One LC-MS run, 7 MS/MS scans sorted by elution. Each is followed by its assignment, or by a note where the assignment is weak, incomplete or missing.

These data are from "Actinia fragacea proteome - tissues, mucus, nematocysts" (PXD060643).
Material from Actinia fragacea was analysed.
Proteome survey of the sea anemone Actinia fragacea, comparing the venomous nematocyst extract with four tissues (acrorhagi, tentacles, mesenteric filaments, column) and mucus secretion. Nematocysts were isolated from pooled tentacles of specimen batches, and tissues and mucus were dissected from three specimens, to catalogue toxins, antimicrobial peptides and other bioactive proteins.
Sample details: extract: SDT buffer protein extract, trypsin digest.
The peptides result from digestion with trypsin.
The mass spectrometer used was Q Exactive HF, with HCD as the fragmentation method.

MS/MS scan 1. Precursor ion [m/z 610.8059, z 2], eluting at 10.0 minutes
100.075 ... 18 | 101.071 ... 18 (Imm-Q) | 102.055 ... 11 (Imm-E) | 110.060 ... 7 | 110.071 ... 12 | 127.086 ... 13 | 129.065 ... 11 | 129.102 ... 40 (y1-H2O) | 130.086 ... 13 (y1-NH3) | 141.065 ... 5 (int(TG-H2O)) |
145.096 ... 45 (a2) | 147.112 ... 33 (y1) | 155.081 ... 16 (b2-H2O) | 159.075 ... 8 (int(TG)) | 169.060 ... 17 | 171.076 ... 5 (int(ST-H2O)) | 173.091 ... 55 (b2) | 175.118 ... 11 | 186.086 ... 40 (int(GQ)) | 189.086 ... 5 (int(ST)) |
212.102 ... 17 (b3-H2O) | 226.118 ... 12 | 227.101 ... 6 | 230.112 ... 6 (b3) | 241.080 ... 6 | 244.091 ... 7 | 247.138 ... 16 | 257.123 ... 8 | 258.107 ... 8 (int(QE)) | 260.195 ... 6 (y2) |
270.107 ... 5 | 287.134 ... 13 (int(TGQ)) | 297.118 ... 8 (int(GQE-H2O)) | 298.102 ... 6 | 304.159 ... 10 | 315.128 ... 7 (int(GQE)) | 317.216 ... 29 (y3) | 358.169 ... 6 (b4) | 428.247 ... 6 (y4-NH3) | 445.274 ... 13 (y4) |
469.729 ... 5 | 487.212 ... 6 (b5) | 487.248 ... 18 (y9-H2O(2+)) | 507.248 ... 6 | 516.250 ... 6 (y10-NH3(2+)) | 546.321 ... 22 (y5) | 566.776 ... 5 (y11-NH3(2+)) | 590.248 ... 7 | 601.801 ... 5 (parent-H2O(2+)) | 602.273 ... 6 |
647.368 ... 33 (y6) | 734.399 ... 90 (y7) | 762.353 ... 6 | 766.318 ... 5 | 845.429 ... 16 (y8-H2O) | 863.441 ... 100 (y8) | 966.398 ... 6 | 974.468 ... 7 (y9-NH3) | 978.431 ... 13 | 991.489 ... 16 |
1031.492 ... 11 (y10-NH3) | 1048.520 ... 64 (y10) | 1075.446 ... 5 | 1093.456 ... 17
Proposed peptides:
1) ATGQESTTQGLK (confidence 99%)
Theoretical neutral mass: 1219.6044 Da
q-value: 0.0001
Precursor neutral mass: 1219.597 Da

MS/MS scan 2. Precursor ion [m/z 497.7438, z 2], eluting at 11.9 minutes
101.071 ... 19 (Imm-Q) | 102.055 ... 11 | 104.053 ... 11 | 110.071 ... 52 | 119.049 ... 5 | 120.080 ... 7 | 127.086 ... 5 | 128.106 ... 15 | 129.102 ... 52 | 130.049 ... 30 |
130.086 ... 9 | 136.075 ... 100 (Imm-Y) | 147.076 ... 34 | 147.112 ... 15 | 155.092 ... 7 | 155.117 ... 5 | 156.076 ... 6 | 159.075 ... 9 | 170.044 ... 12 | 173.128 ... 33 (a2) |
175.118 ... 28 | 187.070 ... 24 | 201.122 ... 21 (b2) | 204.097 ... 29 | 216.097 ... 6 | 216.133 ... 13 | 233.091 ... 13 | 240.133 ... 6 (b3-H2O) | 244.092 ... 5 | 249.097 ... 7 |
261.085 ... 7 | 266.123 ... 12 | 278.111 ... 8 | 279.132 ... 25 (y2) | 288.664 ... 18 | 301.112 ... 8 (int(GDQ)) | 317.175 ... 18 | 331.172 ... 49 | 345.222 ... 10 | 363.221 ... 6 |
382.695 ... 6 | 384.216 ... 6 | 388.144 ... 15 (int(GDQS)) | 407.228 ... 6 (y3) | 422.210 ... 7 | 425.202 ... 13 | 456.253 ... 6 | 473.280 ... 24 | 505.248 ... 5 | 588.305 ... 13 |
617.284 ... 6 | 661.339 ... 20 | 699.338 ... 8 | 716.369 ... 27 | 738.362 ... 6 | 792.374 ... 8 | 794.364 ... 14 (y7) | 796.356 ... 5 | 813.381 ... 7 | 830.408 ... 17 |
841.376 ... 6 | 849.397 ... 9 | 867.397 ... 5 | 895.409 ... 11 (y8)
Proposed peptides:
1) VTGDQSKPY (confidence 55%)
2) another sequence or form (confidence 45%)
Precursor neutral mass: 993.473 Da

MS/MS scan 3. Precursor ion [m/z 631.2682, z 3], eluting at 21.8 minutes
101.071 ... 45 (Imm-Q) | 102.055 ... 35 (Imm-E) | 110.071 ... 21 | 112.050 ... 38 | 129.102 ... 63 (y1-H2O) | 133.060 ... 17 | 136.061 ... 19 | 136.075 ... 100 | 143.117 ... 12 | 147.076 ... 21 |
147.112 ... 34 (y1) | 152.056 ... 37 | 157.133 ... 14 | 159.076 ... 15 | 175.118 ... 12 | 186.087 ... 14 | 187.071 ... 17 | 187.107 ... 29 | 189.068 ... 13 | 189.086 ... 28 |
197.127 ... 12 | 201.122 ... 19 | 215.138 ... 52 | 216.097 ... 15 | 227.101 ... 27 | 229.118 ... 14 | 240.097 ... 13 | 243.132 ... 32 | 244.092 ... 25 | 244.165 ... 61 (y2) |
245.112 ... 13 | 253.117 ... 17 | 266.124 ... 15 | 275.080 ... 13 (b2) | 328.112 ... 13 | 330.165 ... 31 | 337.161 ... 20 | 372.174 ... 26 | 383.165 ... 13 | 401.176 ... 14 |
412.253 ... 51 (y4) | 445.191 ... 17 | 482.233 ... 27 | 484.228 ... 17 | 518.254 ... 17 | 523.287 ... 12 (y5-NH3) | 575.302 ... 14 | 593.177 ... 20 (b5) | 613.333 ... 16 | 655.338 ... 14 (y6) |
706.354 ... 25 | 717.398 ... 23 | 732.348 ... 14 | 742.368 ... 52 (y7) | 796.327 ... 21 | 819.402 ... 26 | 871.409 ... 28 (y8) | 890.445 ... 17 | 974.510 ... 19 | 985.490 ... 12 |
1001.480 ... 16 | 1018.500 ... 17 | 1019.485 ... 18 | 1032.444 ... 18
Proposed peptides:
1) NC(+57.02)TC(+57.02)GLADQESDQPAPK isolated at M+1 (confidence 99%)
Theoretical neutral mass: 1889.7884 Da
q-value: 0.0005
Precursor neutral mass: 1890.783 Da (M+1 peak)

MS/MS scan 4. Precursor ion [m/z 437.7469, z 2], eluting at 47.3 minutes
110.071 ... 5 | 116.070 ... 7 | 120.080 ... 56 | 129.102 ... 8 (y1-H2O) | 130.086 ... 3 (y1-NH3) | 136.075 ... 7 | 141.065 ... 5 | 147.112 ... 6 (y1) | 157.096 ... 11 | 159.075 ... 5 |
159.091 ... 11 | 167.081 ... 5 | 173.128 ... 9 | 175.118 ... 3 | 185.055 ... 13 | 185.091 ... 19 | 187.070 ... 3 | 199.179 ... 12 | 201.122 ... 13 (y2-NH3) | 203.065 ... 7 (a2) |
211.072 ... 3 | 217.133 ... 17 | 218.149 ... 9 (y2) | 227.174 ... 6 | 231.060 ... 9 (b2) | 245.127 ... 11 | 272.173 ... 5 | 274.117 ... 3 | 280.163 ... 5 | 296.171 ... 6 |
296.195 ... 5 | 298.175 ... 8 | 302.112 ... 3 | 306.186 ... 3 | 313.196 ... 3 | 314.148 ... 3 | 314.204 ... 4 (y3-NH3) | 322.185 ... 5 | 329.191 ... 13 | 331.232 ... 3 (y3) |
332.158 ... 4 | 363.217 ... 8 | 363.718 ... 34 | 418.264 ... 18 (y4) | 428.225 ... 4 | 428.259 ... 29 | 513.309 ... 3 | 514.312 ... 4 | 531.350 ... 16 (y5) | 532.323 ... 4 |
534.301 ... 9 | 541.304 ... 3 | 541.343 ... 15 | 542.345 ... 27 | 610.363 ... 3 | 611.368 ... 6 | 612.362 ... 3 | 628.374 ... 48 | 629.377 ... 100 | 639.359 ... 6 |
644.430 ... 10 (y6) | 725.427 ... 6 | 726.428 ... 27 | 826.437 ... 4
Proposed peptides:
1) DDLISLAK (confidence 90%)
Theoretical neutral mass: 873.4807 Da
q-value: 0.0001
Precursor neutral mass: 873.479 Da

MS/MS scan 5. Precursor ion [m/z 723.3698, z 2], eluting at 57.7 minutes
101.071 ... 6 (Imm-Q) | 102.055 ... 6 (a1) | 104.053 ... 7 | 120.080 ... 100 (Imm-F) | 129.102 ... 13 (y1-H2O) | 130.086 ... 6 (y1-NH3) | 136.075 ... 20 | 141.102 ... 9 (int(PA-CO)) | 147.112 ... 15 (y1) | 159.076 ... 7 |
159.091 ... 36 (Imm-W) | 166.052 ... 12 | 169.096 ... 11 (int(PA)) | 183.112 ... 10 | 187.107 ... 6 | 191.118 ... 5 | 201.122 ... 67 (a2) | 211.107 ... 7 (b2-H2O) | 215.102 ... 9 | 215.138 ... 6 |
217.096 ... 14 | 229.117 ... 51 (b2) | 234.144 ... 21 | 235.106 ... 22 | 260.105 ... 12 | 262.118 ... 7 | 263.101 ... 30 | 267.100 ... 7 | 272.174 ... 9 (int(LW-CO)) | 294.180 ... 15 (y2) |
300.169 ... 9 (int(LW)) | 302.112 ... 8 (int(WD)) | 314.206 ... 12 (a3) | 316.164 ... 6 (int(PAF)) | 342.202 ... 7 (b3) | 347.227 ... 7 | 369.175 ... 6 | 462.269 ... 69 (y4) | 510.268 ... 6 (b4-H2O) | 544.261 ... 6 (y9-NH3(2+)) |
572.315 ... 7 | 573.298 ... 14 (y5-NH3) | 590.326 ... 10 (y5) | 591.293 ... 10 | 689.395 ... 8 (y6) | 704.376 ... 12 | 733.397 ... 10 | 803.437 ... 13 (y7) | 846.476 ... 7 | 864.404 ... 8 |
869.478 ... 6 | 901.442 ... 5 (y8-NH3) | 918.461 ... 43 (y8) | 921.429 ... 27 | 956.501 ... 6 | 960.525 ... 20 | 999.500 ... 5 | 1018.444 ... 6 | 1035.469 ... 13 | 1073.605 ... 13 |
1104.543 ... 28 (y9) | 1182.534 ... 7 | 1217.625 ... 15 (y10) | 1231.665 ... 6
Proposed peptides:
1) EVLWDNVQPAFK (confidence 99%)
Theoretical neutral mass: 1444.7351 Da
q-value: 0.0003
Precursor neutral mass: 1444.725 Da

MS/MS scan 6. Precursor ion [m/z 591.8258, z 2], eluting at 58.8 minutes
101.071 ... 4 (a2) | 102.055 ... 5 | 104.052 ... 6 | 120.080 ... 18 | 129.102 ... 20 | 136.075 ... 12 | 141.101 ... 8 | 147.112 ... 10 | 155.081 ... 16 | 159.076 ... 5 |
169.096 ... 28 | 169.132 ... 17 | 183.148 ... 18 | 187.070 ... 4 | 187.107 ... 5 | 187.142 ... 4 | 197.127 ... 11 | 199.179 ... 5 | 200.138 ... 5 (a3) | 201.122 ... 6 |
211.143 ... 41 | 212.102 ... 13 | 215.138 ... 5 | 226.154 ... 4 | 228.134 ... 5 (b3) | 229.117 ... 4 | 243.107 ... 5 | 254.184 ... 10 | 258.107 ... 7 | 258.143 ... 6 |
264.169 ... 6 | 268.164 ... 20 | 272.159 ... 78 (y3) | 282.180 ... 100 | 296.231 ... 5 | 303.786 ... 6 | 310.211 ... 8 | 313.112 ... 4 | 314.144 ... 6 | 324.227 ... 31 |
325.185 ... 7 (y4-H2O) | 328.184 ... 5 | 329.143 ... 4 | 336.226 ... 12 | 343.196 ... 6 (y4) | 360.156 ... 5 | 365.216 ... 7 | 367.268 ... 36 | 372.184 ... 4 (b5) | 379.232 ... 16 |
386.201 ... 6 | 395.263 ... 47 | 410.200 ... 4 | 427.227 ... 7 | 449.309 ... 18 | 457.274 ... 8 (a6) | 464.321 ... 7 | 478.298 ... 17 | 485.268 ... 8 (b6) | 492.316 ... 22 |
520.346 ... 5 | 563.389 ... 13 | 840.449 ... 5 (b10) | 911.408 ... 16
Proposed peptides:
1) AGVSGILGANAPGV (confidence 80%)
2) another sequence or form (confidence 20%)
Precursor neutral mass: 1181.637 Da

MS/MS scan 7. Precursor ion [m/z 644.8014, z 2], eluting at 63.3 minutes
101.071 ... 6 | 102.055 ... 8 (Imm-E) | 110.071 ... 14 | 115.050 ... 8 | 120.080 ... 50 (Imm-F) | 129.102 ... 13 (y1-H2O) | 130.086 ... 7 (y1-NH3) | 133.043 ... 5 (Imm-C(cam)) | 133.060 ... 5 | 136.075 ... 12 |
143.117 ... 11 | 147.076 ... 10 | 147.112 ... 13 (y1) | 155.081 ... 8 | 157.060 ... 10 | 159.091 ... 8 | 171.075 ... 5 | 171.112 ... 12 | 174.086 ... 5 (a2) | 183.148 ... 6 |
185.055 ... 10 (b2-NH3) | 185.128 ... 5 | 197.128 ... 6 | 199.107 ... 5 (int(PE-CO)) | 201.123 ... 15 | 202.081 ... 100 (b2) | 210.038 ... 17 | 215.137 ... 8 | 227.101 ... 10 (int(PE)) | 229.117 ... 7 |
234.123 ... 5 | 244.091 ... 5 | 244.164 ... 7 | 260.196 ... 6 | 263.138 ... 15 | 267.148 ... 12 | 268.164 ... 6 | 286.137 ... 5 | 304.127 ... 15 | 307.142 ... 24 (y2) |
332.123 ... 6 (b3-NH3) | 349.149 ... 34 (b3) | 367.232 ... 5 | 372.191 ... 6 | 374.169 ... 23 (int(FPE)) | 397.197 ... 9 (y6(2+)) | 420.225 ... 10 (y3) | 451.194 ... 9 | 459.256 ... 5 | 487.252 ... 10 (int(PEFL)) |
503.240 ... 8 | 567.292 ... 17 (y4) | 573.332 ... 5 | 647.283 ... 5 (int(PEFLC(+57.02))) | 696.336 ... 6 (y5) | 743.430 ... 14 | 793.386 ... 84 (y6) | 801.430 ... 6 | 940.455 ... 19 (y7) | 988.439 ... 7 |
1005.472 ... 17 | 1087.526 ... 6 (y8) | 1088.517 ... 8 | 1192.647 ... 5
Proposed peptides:
1) SNFFPEFLC(+57.02)K (confidence 99%)
Theoretical neutral mass: 1287.5958 Da
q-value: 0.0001
Precursor neutral mass: 1287.588 Da